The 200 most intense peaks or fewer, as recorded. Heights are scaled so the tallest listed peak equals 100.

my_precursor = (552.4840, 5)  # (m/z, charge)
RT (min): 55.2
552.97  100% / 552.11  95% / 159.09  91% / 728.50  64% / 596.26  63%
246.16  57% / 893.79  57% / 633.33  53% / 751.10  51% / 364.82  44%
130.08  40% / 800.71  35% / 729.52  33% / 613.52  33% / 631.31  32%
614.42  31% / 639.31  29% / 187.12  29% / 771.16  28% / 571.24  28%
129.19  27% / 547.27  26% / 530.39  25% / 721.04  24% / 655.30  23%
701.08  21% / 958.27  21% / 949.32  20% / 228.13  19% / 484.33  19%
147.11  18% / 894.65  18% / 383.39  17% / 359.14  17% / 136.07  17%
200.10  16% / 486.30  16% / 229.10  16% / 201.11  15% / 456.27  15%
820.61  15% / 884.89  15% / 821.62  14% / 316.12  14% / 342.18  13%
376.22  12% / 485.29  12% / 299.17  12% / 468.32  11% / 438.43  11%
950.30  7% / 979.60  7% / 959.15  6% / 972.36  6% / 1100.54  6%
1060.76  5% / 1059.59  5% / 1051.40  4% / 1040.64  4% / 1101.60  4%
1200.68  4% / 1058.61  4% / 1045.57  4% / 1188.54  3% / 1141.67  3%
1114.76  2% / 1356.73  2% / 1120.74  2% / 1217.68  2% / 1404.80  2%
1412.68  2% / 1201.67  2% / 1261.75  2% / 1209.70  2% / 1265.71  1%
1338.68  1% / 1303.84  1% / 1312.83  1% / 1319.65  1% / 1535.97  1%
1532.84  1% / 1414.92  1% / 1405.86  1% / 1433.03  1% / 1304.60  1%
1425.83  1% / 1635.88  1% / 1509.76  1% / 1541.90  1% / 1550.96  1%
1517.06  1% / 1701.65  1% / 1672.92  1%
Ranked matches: {"MNINGQWEGEVNGRKGLFPFTHVK": "secure"}
PTMs: none | Error: +1.0 ppm | Intensity explained: 52% | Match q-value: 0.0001 | Neutral mass: 2757.384 Da
Marked peaks: 129.19 is y1-H2O; 147.11 is y1; 159.09 is imm(W); 228.13 is b2-H2O or y2-H2O; 246.16 is y2 or b2; 316.12 is y5 2+; 342.18 is b3-NH3; 359.14 is b3; 364.82 is y6 2+; 383.39 is y3; 438.43 is y7 2+; 456.27 is b4-NH3; 484.33 is y4; 530.39 is b5; 596.26 is y16 3+; 631.31 is y5; 639.31 is y17 3+; 701.08 is y18 3+; 728.50 is y6; 729.52 is y6 isotope; 751.10 is y13 2+; 800.71 is y14 2+; 884.89 is y16-H2O 2+ or y16-NH3 2+; 893.79 is y16 2+; 949.32 is y17-H2O 2+; 958.27 is y17 2+; 1045.57 is y9; 1051.40 is y18 2+; 1141.67 is b10-H2O; 1188.54 is b21 2+; 1200.68 is y21 2+

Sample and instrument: Organism(s): Homo sapiens. The proteins underwent trypsin digestion. Instrument: Orbitrap Fusion, HCD. The fragment scans are low resolution (about ±0.5 m/z).